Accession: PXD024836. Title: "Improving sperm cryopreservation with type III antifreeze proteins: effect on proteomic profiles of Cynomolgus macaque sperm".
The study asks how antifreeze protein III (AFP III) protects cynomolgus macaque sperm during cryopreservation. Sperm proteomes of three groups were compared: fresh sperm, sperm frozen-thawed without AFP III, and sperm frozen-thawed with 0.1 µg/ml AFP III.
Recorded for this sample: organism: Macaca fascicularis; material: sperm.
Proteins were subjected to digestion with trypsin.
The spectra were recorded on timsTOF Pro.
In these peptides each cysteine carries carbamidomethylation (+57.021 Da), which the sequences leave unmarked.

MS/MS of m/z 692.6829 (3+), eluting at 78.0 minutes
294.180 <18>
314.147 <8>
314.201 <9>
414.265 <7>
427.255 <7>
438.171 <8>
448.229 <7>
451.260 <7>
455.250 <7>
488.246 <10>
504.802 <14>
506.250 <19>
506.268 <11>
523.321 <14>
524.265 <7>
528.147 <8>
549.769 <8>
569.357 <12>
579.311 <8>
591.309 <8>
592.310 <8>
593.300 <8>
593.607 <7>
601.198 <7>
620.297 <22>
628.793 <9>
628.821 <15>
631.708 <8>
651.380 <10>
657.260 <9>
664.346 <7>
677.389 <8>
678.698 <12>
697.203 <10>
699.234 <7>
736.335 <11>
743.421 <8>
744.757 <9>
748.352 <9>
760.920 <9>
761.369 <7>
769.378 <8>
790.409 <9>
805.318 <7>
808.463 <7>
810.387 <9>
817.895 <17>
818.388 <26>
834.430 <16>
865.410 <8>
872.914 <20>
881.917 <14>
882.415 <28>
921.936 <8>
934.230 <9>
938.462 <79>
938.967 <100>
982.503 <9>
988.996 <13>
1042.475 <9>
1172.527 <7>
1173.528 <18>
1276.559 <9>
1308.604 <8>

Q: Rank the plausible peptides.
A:
#1 TVIQNVLHEFFQNPDFK, 99%

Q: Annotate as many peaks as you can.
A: y2 at 294.180, b3 at 314.201, y4-H2O at 488.246, y4 at 506.268, b10²⁺ at 591.309, y5 at 620.297, y6 at 748.352, y13²⁺ at 817.895, b14²⁺ at 834.430, y14-H2O²⁺ at 872.914, y14²⁺ at 881.917, y14²⁺ M+1 at 882.415, y15²⁺ at 938.462, y15²⁺ M+1 at 938.967, y8 at 1042.475, y10 at 1308.604

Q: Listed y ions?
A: y2, y4, y5, y6, y8, y10, y13, y14 and y15.

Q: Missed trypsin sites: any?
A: None.

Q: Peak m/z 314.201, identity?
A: Ion: b3. m/z: 314.201. Corresponds to the first 3 residues (TVI), charge 1+.